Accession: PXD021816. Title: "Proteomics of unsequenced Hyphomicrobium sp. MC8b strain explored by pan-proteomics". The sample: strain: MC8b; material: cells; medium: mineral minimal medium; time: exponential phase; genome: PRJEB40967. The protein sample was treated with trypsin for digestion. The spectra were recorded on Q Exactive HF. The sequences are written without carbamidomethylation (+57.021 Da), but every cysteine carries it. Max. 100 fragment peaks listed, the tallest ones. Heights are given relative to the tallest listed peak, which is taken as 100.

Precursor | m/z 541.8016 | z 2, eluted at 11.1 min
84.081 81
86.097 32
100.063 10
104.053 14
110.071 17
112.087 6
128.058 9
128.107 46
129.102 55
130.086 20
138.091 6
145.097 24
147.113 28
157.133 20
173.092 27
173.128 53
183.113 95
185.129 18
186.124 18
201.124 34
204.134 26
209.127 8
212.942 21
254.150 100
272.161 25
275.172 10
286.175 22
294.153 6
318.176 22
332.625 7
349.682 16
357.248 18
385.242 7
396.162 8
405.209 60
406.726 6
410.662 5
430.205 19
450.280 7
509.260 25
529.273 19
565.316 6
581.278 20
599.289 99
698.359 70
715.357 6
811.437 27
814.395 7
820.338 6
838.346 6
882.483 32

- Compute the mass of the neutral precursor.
  (m/z − 1.00728) × 2 = 1081.589 Da.

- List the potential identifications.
  VTALVGHSGGGK (99%)

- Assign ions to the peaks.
  147.113 (y1), 204.134 (y2), 318.176 (y4), 405.209 (y5), 599.289 (y7), 698.359 (y8), 349.682 (y8(2+)), 811.437 (y9), 882.483 (y10), 201.124 (b2), 272.161 (b3), 385.242 (b4), 129.102 (y1-18), 130.086 (y1-17), 186.124 (y2-18), 581.278 (y7-18), 183.113 (b2-18), 254.150 (b3-18), 173.128 (a2), 357.248 (a4), 145.097 (int. TA-28), 157.133 (int. AL-28), 173.092 (int. TA), 185.129 (int. AL), 286.175 (int. TAL), 84.081 (K-17 immonium), 86.097 (L/I immonium), 110.071 (H immonium)

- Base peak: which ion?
  That's b3-18 at m/z 254.150, in other words the first 3 residues (VTA), charge 1+ after loss of water.

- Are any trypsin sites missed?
  There are none.